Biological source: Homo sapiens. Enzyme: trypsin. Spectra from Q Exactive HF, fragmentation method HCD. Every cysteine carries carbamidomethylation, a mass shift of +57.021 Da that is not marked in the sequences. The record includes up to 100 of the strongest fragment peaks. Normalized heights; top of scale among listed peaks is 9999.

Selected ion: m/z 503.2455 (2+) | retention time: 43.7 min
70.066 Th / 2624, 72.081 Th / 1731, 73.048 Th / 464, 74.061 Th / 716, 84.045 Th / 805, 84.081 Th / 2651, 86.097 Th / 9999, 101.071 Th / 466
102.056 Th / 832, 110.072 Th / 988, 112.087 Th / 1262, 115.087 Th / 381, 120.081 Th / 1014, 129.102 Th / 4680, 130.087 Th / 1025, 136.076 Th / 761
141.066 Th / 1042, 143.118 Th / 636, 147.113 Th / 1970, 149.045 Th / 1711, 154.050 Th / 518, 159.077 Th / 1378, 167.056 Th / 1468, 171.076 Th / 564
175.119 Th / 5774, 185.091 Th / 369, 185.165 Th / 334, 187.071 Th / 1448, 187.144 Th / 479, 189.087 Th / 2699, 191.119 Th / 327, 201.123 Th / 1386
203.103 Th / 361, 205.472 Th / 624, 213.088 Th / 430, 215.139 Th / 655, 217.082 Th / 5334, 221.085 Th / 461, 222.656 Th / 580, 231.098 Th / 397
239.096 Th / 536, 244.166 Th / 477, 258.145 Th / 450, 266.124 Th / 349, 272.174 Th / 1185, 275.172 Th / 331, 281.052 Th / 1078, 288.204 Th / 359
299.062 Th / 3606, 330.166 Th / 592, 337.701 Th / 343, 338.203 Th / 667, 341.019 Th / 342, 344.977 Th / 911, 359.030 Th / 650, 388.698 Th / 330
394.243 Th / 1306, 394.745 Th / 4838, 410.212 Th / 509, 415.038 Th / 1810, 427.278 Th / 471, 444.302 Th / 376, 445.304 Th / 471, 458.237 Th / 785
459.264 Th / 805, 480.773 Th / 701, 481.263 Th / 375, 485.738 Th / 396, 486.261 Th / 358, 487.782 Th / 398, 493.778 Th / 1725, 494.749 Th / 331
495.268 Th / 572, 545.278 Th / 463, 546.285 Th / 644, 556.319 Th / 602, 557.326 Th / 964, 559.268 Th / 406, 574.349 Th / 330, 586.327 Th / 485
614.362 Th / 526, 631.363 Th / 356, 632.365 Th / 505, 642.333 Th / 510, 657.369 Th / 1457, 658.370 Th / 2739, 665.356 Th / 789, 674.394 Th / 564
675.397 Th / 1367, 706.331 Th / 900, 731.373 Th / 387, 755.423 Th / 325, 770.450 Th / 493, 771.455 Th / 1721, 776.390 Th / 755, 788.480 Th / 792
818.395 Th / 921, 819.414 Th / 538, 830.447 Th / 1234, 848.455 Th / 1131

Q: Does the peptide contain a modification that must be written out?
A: Yes. Modification(s): oxidation on M5.

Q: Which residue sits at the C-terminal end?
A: K, that is, lysine.

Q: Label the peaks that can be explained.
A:
m/z 147.113: y(1)
m/z 275.172: y(2)
m/z 559.268: y(4)
m/z 706.331: y(5)
m/z 819.414: y(6)
m/z 410.212: y(6)(2+)
m/z 187.071: b(2)
m/z 129.102: y(1)-H2O
m/z 130.087: y(1)-NH3
m/z 258.145: y(2)-NH3
m/z 495.268: y(4)-CH4SO
m/z 642.333: y(5)-CH4SO
m/z 755.423: y(6)-CH4SO
m/z 159.077: a(2)
m/z 84.045: imm(Q-NH3)
m/z 84.081: imm(K-NH3)
m/z 86.097: imm(L/I)
m/z 101.071: imm(Q)
m/z 110.072: imm(H)
m/z 120.081: imm(F)

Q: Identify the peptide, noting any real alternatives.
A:
#1 ADLFM[Oxidation]HQK: 0.99

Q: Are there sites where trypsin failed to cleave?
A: There are none.